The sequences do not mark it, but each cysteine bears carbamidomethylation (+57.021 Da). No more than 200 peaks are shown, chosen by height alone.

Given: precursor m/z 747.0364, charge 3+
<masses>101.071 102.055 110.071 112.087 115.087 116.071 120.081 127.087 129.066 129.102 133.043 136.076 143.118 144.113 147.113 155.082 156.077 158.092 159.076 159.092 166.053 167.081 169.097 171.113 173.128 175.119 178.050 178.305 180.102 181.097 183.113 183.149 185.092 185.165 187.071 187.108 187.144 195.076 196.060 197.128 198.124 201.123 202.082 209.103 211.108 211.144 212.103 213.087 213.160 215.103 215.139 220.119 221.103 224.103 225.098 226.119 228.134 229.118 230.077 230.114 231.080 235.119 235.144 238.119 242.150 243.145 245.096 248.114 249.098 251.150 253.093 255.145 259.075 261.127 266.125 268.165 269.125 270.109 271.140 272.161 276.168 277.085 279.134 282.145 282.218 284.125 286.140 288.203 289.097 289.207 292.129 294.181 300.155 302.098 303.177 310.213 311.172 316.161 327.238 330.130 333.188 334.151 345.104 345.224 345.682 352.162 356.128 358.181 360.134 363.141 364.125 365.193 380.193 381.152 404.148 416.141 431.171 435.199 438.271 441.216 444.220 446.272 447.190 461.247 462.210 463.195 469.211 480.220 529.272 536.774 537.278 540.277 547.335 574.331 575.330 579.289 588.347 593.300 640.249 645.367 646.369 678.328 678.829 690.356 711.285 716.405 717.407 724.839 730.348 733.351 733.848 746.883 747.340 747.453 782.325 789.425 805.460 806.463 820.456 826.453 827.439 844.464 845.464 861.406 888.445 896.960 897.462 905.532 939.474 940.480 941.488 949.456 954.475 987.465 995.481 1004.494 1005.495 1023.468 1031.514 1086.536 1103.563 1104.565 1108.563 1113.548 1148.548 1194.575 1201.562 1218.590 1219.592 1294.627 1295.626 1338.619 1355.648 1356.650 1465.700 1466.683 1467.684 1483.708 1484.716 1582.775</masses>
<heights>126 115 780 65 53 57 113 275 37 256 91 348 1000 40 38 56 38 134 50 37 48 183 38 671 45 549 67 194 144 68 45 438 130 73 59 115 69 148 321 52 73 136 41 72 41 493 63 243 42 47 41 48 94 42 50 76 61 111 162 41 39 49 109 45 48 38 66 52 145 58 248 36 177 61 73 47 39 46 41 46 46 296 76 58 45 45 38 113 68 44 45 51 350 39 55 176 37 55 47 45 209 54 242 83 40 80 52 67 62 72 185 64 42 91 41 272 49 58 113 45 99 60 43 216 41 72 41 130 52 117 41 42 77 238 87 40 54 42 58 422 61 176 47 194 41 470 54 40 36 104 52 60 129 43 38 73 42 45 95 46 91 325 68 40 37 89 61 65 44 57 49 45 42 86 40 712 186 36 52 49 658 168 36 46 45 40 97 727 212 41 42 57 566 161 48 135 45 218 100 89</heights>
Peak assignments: {"175.119": "y1", "276.168": "y2", "333.188": "y3", "461.247": "y4", "574.331": "y5", "645.367": "y6", "716.405": "y7", "844.464": "y8", "1004.494": "y9", "1103.563": "y10", "1218.590": "y11", "1355.648": "y12", "678.328": "y12^2", "1483.708": "y13", "1582.775": "y14", "896.960": "y16^2", "171.113": "b2", "300.155": "b3", "447.190": "b4", "158.092": "y1-NH3", "316.161": "y3-NH3", "444.220": "y4-NH3", "826.453": "y8-H2O", "827.439": "y8-NH3", "987.465": "y9-NH3", "1086.536": "y10-NH3", "1201.562": "y11-NH3", "1338.619": "y12-NH3", "1465.700": "y13-H2O", "1466.683": "y13-NH3", "733.351": "y13-H2O^2", "888.445": "y16-NH3^2", "282.145": "b3-H2O", "820.456": "b8-CH4SO", "143.118": "a2", "272.161": "a3", "159.076": "internal GT", "183.149": "internal PL-CO", "185.165": "internal LV-CO", "187.108": "internal DV-CO", "201.123": "internal VE-CO", "211.108": "internal VE-H2O", "211.144": "internal PL", "213.160": "internal LV", "215.103": "internal DV", "225.098": "internal HD-CO", "228.134": "internal VQ", "229.118": "internal VE", "242.150": "internal LQ", "245.096": "internal M[Oxidation]P", "253.093": "internal HD", "259.075": "internal EM[Oxidation]-H2O", "266.125": "internal QH", "271.140": "internal QAA", "277.085": "internal EM[Oxidation]", "289.097": "internal CQ", "310.213": "internal PLV", "352.162": "internal HDV", "358.181": "internal M[Oxidation]PL", "360.134": "internal CQA", "365.193": "internal VQH", "381.152": "internal QHD", "431.171": "internal CQAA", "438.271": "internal PLVQ", "480.220": "internal VQHD", "575.330": "internal PLVQH", "690.356": "internal PLVQHD", "101.071": "immonium Q", "102.055": "immonium E", "110.071": "immonium H", "112.087": "immonium R-NH3", "133.043": "immonium C(cam)", "646.369": "y6 iso1", "678.829": "y12^2 iso1", "717.407": "y7 iso1", "733.848": "y13-H2O^2 iso1", "845.464": "y8 iso1", "897.462": "y16^2 iso1", "1005.495": "y9 iso1", "1104.565": "y10 iso1", "1219.592": "y11 iso1", "1356.650": "y12 iso1", "1467.684": "y13-NH3 iso1", "1484.716": "y13 iso1"}
Assignment: AVEM[Oxidation]PLVQHDVCQAALQGTR (0.99)
Formula: C93H155N29O31S2; Error: -0.5 ppm; Intensity explained: 64%; Bond coverage: 17 of 19; Protein: Peptidase S1 domain-containing protein (O3P69_011371, A0AAW0T5B5); Protein positions: 333-352; Neutral mass: 2238.087 Da

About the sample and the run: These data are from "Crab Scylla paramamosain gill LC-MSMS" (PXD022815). Sample organism: Scylla paramamosain. Proteins were digested with trypsin. The measurements used Orbitrap Fusion Lumos as the mass spectrometer and HCD for fragmentation.